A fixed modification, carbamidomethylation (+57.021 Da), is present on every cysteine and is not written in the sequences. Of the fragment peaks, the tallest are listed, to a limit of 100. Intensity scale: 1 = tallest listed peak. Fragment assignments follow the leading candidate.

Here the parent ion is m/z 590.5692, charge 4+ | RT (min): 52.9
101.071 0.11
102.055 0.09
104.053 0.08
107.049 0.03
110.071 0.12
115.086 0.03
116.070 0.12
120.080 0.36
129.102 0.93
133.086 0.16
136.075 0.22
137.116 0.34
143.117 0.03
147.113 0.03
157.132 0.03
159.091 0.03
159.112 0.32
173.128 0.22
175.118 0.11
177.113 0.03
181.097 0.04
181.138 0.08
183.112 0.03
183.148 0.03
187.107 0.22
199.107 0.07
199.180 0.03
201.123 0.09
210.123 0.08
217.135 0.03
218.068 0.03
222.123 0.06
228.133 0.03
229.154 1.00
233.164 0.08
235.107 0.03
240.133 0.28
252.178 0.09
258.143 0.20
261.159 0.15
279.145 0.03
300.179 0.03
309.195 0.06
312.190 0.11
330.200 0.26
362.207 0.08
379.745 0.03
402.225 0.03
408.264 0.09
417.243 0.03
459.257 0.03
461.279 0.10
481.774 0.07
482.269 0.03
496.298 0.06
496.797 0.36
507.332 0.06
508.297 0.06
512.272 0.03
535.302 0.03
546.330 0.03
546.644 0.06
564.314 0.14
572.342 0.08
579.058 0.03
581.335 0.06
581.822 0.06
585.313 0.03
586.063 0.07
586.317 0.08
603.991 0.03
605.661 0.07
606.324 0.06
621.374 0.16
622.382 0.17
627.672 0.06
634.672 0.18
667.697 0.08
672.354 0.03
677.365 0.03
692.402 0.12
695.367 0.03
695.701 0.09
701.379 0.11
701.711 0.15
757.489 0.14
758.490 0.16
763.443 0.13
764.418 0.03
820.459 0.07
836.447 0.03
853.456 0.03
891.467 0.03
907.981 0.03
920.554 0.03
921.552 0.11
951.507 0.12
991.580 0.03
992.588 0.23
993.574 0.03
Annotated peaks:
101.071 imm. Q
102.055 a1
120.080 imm. F
175.118 y1
240.133 b2-H2O
258.143 b2
402.225 y10+++
417.243 y3
481.774 y8++
482.269 int. PDRL
564.314 y4
586.063 precursor-H2O++++
586.317 precursor-NH3++++
605.661 y15+++
634.672 y16+++
667.697 y17+++
692.402 y5
701.379 y18+++
701.711 y18+++ isotope
820.459 y6
907.981 y15++
951.507 y16++
Top candidate: EKTVSPDRLELEAAQKFLER
Probability correct: 99%
Also possible: none
Mods: none
Monoisotopic mass: 2358.2543 Da
Error: -2.8 ppm
Matched intensity: 23%
Organism: Homo sapiens
Observed mass: 2358.248 Da
Order not fixed by the main ion series: E1-K2, P6-E10, L11-E12, L18-E19

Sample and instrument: The sample was taken from Homo sapiens. Conditions of this sample: material: cell lysate; method: SILAC, Q Exactive; silac pair: MCF-10A vs MCF-7. Fragmentation = HCD.